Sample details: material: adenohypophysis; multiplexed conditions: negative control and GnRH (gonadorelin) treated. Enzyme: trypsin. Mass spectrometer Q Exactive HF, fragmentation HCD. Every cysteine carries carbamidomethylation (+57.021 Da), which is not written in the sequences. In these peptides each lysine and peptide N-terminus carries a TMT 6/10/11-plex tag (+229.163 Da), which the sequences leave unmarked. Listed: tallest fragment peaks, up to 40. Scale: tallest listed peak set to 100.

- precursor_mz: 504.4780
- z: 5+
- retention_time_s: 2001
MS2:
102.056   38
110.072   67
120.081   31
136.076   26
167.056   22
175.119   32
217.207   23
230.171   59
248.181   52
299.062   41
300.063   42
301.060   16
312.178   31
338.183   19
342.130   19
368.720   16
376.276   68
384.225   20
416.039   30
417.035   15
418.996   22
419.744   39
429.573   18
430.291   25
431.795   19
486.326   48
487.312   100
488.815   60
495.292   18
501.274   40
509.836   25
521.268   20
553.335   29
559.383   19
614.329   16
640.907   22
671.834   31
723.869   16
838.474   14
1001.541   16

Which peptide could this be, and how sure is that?
LTWHAYPEDAENKEK
Confidence: very high, 99%

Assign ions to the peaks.
y2-H2O (487.312), y1 (376.276), immonium H (110.072), y4²⁺ (488.815), tag ion (230.171), b6²⁺ (501.274), b5²⁺ (419.744), immonium E (102.056), b9²⁺ (671.834), y5²⁺ (553.335), immonium Y (136.076), b4²⁺ (384.225), internal PED (342.130), y3²⁺ (431.795), b8²⁺ (614.329), b6 (1001.541), b5 (838.474)